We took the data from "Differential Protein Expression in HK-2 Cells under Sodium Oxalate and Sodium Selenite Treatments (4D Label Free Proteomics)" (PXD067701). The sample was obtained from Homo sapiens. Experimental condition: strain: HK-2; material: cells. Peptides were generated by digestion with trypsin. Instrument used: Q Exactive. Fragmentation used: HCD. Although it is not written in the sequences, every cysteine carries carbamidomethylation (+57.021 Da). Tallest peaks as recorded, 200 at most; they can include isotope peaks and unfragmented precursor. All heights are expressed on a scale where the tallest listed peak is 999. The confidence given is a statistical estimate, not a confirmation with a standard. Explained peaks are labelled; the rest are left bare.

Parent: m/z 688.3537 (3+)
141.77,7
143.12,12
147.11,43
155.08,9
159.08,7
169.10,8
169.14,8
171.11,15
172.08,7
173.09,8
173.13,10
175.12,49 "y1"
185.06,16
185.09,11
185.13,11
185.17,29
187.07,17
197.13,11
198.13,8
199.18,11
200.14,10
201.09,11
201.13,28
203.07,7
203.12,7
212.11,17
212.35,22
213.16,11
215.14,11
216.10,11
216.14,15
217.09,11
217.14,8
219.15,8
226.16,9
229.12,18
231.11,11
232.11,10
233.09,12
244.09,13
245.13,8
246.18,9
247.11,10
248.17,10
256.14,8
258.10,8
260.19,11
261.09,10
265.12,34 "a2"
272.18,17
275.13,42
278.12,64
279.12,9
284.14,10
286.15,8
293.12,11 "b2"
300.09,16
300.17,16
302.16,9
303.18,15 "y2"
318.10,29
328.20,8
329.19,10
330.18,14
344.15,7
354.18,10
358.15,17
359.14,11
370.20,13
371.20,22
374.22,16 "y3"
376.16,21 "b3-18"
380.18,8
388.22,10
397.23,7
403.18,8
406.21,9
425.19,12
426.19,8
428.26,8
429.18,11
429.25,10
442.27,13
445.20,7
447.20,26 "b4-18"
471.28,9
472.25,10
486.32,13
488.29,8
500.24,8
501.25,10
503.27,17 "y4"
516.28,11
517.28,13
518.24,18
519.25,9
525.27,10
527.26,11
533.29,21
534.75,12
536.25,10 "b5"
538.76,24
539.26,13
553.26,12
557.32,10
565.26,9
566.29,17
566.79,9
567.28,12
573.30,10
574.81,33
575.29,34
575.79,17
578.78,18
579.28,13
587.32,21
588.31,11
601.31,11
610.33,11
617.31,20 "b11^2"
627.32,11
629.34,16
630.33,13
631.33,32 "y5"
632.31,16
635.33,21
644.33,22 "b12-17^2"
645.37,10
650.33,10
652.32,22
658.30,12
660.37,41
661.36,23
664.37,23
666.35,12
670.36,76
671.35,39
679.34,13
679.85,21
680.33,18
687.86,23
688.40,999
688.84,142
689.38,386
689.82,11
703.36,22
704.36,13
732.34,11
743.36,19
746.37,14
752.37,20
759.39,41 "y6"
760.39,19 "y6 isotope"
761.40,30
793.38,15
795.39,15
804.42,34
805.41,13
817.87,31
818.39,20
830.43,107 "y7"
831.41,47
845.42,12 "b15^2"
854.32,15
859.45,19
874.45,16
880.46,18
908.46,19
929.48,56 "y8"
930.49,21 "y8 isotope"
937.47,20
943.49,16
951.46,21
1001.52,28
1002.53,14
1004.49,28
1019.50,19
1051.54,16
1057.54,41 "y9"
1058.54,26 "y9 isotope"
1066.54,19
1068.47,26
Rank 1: EYTAAVEAK[Carbamyl]QVAQQEAQR
How sure: tentative, 40%
Alternatives: nothing close
Measured neutral mass: 2062.039 Da